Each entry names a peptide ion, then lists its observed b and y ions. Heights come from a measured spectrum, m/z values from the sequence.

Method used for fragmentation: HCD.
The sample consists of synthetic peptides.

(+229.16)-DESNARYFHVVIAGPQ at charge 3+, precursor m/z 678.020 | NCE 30
147.076, 22 "y1";
244.129, 85 "y2";
301.151, 35 "y3";
345.197, 9 "b1";
372.188, 9 "y4";
451.730, 2 "b6^2+";
474.240, 8 "b2";
485.272, 6 "y5";
584.340, 2 "y6";
606.796, 8 "b8^2+";
675.315, 82 "b4";
724.860, 79 "b10^2+";
774.394, 100 "b11^2+";
830.936, 56 "b12^2+";
866.454, 40 "b13^2+";
894.965, 48 "b14^2+"

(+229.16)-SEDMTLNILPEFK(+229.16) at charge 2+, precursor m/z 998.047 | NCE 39
317.202, 8 "b1";
376.276, 23 "y1";
446.245, 9 "b2";
523.344, 29 "y2";
561.272, 55 "b3";
652.387, 5 "y3";
692.312, 17 "b4";
749.440, 100 "y4";
793.360, 27 "b5";
862.524, 26 "y5";
906.444, 21 "b6";
1020.487, 57 "b7";
1089.651, 7 "y7";
1133.571, 29 "b8";
1202.735, 4 "y8";
1246.655, 20 "b9";
1303.782, 2 "y9";
1434.823, 2 "y10";
1472.750, 1 "b11"

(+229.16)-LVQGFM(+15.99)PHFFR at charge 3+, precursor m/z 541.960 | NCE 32
175.119, 8 "y1";
303.661, 18 "y4^2+";
322.187, 7 "y2";
343.254, 9 "b1";
352.187, 37 "y5^2+";
425.705, 5 "y6^2+";
442.323, 19 "b2";
469.256, 24 "y3";
499.239, 2 "y7^2+";
527.750, 1 "y8^2+";
570.381, 15 "b3";
578.313, 3 "b8^2+";
606.315, 17 "y4";
627.403, 74 "b4";
641.313, 1 "y10^2+";
703.367, 100 "y5";
725.381, 1 "b10^2+";
774.471, 50 "b5";
850.403, 7 "y6";
921.507, 10 "b6";
1054.493, 2 "y8"

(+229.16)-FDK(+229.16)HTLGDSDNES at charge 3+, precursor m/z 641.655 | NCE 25
106.050, 8 "y1";
235.092, 12 "y2";
349.135, 12 "y3";
425.265, 4 "b3^2+";
492.266, 17 "b2";
493.795, 33 "b4^2+";
544.319, 33 "b5^2+";
551.194, 4 "y5";
600.861, 63 "b6^2+";
629.371, 21 "b7^2+";
686.885, 58 "b8^2+";
716.349, 4 "y11^2+";
723.243, 8 "y7";
730.401, 12 "b9^2+";
787.914, 71 "b10^2+";
844.936, 100 "b11^2+";
909.457, 12 "b12^2+"